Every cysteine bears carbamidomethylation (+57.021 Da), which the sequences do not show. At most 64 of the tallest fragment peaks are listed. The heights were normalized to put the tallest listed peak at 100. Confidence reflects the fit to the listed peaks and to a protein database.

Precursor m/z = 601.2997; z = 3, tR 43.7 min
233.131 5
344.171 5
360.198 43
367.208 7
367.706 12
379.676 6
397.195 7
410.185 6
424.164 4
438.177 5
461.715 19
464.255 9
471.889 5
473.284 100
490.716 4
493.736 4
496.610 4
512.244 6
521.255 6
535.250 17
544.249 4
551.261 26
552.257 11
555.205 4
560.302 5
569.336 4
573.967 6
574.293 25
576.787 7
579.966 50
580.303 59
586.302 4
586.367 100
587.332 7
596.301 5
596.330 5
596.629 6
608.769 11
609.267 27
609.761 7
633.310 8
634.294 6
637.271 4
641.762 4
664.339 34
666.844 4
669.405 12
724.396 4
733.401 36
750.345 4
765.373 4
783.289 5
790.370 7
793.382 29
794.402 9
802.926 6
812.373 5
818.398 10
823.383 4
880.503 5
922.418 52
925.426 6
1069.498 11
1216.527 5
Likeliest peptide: DANHLIEEFM(+15.99)LLANR - 99%
Modifications: oxidation on M10
Precursor error: -3.1 ppm
Explained intensity: 68%
Backbone bonds with an ion: 9 of 14
Neutral mass: 1800.877 Da
Annotation:
* 360.20 = y3
* 367.21 = y6^2+
* 397.20 = b7^2+
* 438.18 = b4
* 461.72 = b8^2+
* 473.28 = y4
* 535.25 = b9^2+
* 551.26 = b5
* 569.34 = y5-17
* 579.97 = precursor-64^3+
* 580.30 = precursor-64^3+ 13C
* 586.37 = y5
* 608.77 = b10^2+
* 664.34 = b6
* 669.41 = y6-64
* 733.40 = y6
* 793.38 = b7
* 922.42 = b8
* 1069.50 = b9
* 1216.53 = b10

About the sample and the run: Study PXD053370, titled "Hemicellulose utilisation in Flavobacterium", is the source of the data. The material is from Flavobacterium sp. F52. The sample: material: whole cells; medium: minimal A medium with glucose. Proteolytic enzyme: trypsin. Acquisition was done on Orbitrap Fusion.